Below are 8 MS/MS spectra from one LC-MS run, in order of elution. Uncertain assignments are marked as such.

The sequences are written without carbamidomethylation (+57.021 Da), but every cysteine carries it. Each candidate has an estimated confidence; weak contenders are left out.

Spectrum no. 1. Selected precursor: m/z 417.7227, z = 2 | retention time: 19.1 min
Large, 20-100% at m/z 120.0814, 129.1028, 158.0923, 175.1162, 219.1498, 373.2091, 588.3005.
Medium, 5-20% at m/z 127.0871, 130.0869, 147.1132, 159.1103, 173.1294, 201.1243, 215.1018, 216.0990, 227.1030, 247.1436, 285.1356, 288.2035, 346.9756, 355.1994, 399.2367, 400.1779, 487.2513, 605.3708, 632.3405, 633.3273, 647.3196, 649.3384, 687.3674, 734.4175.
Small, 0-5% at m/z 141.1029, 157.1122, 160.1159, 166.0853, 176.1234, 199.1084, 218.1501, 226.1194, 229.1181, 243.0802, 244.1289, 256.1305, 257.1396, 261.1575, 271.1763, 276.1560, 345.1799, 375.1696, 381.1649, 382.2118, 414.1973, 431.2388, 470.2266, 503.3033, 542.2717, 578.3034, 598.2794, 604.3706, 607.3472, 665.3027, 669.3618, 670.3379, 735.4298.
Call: no reliable match

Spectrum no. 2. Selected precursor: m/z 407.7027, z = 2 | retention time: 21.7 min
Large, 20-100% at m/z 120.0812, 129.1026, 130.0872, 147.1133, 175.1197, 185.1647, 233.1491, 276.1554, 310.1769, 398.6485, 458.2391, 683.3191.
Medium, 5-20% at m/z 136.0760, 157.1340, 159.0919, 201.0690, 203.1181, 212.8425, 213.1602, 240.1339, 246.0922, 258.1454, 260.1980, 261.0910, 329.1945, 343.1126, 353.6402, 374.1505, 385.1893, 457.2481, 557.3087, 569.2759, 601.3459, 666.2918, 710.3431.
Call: NGWQPGR (40%)
Ion assignments: 175.1197 [y1] | 683.3191 [y6-NH3] | 329.1945 [y3] | 457.2481 [y4] | 159.0919 [W immonium]

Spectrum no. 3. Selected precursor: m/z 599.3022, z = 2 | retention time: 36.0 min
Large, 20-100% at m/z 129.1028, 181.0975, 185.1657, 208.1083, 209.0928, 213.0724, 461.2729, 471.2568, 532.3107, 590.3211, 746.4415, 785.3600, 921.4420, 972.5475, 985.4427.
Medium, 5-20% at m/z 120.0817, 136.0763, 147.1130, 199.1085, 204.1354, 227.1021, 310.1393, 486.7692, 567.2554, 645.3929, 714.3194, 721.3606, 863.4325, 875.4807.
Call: IVAEAFTGM[+15.9949]SR (85%)
Chemical formula: C51H84N14O17S
Monoisotopic mass: 1196.5860 Da
Protein match: BolA, bolA protein (bolA, Q57AN1)
Species: Brucella abortus
Ion assignments: 921.4420 [y9-CH4SO] | 185.1657 [a2] | 985.4427 [y9] | 785.3600 [y7] | 120.0817 [F immonium] | 721.3606 [y7-CH4SO] | 567.2554 [y5] | 714.3194 [y6]
Probable second peptide in the scan: QPPETIASGLGK (2+), giving 147.1130 [y1] | 204.1354 [y2] | 461.2729 [y5] | 532.3107 [y6] | 645.3929 [y7] | 746.4415 [y8] | 875.4807 [y9]

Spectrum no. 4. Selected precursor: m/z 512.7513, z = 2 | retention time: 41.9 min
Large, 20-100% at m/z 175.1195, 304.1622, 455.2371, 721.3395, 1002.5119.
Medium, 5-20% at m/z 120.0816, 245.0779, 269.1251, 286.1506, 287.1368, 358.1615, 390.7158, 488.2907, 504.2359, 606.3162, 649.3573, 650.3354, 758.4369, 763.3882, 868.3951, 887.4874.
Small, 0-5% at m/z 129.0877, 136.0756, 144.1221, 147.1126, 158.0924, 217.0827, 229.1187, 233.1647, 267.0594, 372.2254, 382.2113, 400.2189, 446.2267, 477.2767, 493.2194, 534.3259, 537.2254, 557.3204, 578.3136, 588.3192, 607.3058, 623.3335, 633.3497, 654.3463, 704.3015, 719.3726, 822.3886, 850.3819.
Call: no confident match

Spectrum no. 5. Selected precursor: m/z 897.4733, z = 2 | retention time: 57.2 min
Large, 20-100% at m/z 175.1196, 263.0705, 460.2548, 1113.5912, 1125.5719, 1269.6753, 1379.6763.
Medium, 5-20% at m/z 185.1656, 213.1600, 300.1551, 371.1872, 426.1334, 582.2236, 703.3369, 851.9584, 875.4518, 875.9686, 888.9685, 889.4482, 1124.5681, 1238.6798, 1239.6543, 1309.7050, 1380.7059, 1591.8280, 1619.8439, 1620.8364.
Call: not identified

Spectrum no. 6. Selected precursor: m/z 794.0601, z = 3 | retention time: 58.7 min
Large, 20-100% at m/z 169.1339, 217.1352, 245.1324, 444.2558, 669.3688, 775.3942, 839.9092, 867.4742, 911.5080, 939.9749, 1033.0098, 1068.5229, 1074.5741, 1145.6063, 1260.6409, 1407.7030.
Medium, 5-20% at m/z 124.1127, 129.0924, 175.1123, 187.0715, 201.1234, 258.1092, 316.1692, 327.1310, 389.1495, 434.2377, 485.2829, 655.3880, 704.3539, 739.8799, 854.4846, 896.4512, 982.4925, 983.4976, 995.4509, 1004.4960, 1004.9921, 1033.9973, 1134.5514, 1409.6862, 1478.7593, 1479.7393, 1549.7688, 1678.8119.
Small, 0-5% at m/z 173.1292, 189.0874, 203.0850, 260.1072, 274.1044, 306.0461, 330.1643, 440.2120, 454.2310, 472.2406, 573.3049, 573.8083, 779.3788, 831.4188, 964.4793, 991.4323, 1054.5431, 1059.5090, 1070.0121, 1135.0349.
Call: unassigned

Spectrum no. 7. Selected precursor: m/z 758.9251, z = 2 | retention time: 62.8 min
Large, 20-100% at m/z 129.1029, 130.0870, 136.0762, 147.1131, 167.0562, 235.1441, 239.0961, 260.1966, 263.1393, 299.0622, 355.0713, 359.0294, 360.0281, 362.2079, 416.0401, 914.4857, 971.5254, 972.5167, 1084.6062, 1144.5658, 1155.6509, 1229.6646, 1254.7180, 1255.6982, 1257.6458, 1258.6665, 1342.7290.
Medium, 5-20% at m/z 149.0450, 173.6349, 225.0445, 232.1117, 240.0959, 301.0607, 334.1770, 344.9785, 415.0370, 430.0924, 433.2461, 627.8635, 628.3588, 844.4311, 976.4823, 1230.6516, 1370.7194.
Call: none found

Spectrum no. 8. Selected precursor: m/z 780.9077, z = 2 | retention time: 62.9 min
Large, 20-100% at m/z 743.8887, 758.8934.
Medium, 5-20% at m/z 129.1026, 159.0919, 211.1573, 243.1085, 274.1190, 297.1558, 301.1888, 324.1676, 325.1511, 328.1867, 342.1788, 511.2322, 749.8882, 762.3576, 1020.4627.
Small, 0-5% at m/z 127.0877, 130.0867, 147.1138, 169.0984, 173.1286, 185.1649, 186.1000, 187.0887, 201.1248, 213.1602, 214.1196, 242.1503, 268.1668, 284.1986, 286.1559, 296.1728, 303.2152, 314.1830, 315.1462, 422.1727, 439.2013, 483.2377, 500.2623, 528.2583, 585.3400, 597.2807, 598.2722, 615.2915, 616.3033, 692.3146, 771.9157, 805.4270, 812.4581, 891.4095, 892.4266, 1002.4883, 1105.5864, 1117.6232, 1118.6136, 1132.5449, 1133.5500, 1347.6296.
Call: none found

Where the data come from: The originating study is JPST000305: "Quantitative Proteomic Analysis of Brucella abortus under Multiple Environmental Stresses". The sample analysed here came from Brucella abortus. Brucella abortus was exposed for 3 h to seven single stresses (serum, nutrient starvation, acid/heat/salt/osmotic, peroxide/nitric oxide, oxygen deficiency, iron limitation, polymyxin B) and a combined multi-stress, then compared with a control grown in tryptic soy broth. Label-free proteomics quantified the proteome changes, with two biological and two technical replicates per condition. Experimental condition: strain: 104-M; material: cells. Proteins were subjected to digestion with trypsin. Spectrometer: Q Exactive.